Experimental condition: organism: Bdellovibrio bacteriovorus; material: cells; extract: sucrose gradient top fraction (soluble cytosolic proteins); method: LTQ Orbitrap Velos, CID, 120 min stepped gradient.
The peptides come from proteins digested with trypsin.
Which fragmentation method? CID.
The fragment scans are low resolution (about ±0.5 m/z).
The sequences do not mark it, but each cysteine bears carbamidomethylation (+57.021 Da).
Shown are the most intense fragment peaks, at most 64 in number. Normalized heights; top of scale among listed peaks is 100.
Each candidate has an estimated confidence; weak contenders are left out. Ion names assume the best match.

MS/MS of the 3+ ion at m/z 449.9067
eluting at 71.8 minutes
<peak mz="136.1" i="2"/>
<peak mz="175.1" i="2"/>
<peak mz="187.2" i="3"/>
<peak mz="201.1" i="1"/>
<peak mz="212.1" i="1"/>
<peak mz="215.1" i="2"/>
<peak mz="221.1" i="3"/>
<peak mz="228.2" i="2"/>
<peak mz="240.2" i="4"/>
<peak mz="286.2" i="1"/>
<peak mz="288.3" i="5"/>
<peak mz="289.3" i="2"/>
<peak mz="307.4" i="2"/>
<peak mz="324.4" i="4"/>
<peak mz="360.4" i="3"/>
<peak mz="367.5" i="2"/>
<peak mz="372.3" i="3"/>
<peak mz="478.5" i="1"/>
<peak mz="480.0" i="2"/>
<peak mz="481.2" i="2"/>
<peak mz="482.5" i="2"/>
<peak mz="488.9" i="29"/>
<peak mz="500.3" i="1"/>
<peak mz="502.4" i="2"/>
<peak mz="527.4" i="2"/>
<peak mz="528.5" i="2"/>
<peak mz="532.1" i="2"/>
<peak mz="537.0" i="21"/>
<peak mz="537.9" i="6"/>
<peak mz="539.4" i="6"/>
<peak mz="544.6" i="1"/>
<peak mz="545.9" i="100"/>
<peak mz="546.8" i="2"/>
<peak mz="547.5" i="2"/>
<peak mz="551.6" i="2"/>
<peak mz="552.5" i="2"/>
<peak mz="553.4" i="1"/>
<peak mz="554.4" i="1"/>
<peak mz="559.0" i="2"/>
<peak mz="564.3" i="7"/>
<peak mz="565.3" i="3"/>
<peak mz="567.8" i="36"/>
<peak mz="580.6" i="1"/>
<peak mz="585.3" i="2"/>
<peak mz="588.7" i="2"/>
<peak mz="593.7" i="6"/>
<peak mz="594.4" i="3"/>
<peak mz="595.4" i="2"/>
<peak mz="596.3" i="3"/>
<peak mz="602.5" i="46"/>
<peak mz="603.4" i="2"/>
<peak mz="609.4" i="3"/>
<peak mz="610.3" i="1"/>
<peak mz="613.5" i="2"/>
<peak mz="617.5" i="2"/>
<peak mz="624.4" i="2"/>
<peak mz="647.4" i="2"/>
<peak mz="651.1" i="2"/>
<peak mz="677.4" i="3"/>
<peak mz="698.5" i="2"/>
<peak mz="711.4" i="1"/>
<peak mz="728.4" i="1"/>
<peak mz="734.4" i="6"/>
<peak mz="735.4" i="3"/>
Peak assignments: 175.1 is y1; 240.2 is b3-H2O; 360.4 is y3; 372.3 is b4; 488.9 is y8++; 537.0 is y9-H2O++; 545.9 is y9++; 602.5 is y10++
Candidate: GSINSLETWGKR
Estimated confidence: 0.99
Next best: none close
PTMs: none
Monoisotopic mass: 1346.6943 Da
Precursor error: +3.0 ppm
Share of listed intensity explained: 56%
Bond coverage: 5 of 11
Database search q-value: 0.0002
Protein match: Small ribosomal subunit protein bS6 (rpsF, Q6MRP3)
Residues: 41-52
Neutral mass: 1346.698 Da
Residues the ladder does not order: G1-S2, S5-W9, G10-K11